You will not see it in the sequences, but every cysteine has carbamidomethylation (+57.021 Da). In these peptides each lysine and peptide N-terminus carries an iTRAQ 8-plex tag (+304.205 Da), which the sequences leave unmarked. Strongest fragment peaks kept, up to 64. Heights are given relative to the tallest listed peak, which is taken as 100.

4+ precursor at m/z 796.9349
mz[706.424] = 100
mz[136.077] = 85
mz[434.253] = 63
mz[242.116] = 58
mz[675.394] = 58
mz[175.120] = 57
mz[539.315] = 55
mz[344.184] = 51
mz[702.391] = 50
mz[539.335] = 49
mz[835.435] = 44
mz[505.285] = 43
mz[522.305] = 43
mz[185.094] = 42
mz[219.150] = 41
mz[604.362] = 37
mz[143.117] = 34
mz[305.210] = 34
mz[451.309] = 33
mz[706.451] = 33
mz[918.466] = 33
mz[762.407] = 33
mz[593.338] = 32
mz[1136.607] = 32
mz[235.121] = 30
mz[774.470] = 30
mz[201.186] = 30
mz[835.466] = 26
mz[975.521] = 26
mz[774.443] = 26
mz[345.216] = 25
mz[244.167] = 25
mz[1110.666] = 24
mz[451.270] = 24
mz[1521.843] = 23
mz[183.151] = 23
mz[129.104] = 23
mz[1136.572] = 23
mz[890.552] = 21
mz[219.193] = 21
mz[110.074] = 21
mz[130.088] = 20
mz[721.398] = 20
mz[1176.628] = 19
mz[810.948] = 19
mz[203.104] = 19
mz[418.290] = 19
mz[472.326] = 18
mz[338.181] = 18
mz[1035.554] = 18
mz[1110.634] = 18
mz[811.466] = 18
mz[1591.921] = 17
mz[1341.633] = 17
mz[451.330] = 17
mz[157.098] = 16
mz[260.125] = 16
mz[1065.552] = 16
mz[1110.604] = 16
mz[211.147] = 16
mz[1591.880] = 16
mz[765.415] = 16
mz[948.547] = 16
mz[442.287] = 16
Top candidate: EAVAVPNRPPDAVLTDVTSLNQAALYR
Probability correct: 99%
Modifications: only the fixed ones | Theoretical neutral mass: 3183.7195 Da | Error: -2.8 ppm | Matched intensity: 37% | Cleavages seen: 17 of 26 | Taxon: Felis catus
Fragment matches: 136.08 = imm Y; 434.25 = b1; 675.39 = b4; 175.12 = y1; 835.44 = y7; 505.29 = b2; 522.31 = y4; 604.36 = b3; 305.21 = tag ion; 593.34 = y5; 1136.61 = y10; 774.47 = b5; 975.52 = b16++; 451.27 = y3; 1521.84 = b12; 721.40 = y6; 810.95 = b13++; 338.18 = y2; 1035.55 = y9; 1110.60 = b19-NH3++

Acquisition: Organism of origin: Felis catus. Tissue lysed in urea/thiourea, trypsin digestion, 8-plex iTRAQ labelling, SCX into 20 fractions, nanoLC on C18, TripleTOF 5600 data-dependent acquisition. The sample: time: 7 days post-infection. The digest was prepared with trypsin. Data were collected on TripleTOF 5600.